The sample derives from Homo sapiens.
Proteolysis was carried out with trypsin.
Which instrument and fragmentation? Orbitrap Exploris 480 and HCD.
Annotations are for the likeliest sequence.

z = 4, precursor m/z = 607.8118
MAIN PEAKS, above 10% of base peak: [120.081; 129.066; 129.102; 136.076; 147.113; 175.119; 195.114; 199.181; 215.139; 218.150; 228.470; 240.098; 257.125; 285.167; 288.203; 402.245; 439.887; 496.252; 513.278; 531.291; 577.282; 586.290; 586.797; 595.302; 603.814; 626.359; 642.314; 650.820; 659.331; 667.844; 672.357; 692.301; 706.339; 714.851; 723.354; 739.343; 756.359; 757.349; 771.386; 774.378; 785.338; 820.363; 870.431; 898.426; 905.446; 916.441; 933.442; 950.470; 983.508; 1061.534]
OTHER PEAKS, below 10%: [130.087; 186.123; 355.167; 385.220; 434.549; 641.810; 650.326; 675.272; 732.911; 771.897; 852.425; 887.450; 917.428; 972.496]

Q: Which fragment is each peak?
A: 136.076 Imm-Y, 175.119 y1, 257.125 internal QQ, 288.203 y2, 385.220 y3-NH3, 402.245 y3, 513.278 y4-H2O, 531.291 y4, 586.797 b9++, 641.810 b10-H2O++, 642.314 y5-H2O, 650.820 b10++, 675.272 b5, 706.339 b11-NH3++, 714.851 b11++, 756.359 y6-H2O, 757.349 y6-NH3, 771.386 b12++, 774.378 y6, 870.431 y7-NH3, 887.450 y7, 983.508 y8-NH3

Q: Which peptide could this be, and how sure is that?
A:
1. [-17.0265]-QRYEDQLKQQQLLNEENLR (high, 99%)

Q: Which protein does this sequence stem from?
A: ATPase family AAA domain-containing protein 3A (ATAD3A, Q9NVI7), residues 139 to 157 (other genes whose proteins hold it: 1).

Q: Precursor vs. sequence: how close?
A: Using the theoretical m/z of 607.8108, one obtains an error of +1.6 ppm.